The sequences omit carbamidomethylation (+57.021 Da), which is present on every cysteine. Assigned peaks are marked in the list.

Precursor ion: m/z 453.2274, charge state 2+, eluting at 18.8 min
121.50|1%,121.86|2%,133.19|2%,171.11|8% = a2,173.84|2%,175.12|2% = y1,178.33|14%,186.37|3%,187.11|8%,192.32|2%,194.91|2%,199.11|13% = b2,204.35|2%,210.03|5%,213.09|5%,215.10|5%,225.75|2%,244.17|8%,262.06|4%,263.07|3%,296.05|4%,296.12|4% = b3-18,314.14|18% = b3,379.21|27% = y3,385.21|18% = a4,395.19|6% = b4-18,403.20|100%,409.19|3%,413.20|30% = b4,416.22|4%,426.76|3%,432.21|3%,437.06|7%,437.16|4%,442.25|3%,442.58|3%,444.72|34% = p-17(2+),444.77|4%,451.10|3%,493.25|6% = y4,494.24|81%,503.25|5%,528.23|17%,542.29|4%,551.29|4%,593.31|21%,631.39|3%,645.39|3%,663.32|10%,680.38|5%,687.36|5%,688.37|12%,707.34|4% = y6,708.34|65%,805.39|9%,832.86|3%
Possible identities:
1. TPDVNGFR (prob. 95%)
Modified residues: none
Molecular formula: C39H60N12O13
Precursor error: -0.0 ppm
Explained intensity: 27%
Bond coverage: 5 of 7
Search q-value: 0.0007
From protein: Oxygen-dependent choline dehydrogenase (betA, P60336)
Residues: 179-186
Neutral mass: 904.440 Da

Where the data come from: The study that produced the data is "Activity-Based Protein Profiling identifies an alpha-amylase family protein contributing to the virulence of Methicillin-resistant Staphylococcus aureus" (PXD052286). Sample origin: Staphylococcus aureus. Sample conditions: strain: USA300 JE2; material: cells; medium: tryptic soy agar with 100 mM MgCl2; time: 24 h growth; extract: streptavidin enrichment of probe-labelled proteins. The enzyme used for digestion was trypsin. Fragmentation by CID; spectra measured on LTQ Orbitrap.